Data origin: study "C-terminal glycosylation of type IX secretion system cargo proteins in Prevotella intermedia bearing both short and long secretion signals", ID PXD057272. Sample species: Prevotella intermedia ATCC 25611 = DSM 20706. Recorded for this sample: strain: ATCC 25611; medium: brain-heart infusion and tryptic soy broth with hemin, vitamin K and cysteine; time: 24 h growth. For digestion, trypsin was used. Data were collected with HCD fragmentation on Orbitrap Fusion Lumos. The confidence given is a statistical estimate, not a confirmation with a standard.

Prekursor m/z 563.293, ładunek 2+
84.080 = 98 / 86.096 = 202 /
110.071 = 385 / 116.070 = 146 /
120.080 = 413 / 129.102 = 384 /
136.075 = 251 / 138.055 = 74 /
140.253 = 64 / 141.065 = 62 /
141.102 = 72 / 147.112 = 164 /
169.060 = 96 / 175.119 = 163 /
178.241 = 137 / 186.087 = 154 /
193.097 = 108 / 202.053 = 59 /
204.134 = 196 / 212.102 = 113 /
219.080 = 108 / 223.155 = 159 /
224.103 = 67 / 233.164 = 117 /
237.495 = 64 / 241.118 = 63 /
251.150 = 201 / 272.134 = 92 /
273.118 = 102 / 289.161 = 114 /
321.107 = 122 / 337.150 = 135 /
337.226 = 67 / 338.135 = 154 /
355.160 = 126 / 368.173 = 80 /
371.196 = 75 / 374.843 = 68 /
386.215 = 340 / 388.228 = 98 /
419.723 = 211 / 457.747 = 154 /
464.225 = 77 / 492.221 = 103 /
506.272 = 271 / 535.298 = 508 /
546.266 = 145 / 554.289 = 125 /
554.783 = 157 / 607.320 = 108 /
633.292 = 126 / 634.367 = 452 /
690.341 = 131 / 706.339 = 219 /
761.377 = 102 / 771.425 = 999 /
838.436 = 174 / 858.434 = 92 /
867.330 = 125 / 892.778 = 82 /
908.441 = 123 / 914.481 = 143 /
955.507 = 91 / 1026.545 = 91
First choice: NPE[Methyl]HVFVGGR
Probability: 90%
Mods: methylation on E3
Elemental formula: C50H76N16O14
Matched intensity: 49%
Bonds covered: 8 of 9
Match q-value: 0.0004
Precursor neutral mass: 1124.571 Da
Ion assignments:
175.119 y1
289.161 y3
388.228 y4
535.298 y5
634.367 y6
771.425 y7
386.215 y7^2
914.481 y8
457.747 y8^2
506.272 y9^2
212.102 b2
355.160 b3
492.221 b4
272.134 y3-17
337.150 b3-18
338.135 b3-17
464.225 a4
554.289 p-18^2
554.783 p-17^2
241.118 internal PE[Methyl]
110.071 H immonium
120.080 F immonium